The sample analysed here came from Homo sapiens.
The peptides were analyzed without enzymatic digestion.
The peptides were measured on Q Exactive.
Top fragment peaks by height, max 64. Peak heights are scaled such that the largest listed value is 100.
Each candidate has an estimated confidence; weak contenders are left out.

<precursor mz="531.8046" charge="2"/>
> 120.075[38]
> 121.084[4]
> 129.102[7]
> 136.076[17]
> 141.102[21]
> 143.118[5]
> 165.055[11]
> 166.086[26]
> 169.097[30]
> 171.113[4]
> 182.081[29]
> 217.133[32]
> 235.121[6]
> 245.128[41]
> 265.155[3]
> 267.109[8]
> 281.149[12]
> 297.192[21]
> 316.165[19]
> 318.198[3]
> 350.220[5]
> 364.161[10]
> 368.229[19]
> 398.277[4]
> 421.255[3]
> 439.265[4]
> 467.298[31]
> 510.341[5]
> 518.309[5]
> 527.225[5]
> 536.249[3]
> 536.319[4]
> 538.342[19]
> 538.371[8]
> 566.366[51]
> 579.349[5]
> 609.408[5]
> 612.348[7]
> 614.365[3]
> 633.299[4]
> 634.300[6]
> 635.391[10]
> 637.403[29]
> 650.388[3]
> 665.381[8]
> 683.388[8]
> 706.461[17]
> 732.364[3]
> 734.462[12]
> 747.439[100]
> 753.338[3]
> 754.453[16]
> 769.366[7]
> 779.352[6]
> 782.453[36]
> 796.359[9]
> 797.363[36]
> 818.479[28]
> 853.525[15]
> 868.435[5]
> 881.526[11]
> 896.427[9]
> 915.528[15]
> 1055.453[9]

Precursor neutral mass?
It is 1061.595 Da, since (m/z − 1.00728) × 2 gives that value.

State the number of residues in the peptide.
10 amino acid residues.

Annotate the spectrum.
182.081 y1, 281.149 y2, 579.349 y5, 650.388 y6, 747.439 y7, 818.479 y8, 915.528 y9, 245.128 b2, 316.165 b3, 612.348 b6, 683.388 b7, 782.453 b8, 881.526 b9, 665.381 b7-18, 217.133 a2, 853.525 a9, 297.192 internal-PAK, 368.229 internal-APAK, 398.277 internal-KAVV, 467.298 internal-PAKAV, 536.319 internal-PAPAKA, 566.366 internal-PAKAVV, 136.076 Imm-Y

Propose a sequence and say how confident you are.
FPAPAKAVVY
How sure: 0.99